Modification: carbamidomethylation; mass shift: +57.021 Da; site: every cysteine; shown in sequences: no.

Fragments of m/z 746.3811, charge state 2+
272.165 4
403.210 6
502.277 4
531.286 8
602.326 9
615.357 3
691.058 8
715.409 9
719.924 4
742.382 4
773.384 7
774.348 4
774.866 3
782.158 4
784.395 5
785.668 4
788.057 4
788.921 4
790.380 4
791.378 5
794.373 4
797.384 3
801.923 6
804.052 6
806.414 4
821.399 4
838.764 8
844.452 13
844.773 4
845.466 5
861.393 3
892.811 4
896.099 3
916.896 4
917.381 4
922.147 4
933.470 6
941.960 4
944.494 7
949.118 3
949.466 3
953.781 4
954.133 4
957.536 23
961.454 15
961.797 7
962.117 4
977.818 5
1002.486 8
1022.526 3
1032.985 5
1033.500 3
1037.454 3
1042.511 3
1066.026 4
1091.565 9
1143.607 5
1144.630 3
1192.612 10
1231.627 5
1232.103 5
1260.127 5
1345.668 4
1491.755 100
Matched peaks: 403.210: y3; 502.277: y4; 615.357: y5; 944.494: y8; 1091.565: y9; 1192.612: y10; 1345.668: y12-NH3; 272.165: a3; 1491.755: p
Leading candidate: EGLTFDDVLVMPR - 0.90
Modifications: none; Monoisotopic mass: 1490.7439 Da; Bonds covered: 6 of 12; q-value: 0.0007; Protein: Inosine-5'-monophosphate dehydrogenase (guaB, A0A1N5TDJ3); Location: 11-23; Species: Cuniculiplasma divulgatum; Stretches of unproven order: E1-L3, D6-V8, M11-R13

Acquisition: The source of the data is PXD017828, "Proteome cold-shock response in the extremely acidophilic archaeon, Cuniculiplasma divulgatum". Organism of origin: Cuniculiplasma divulgatum. The peptides come from proteins digested with trypsin.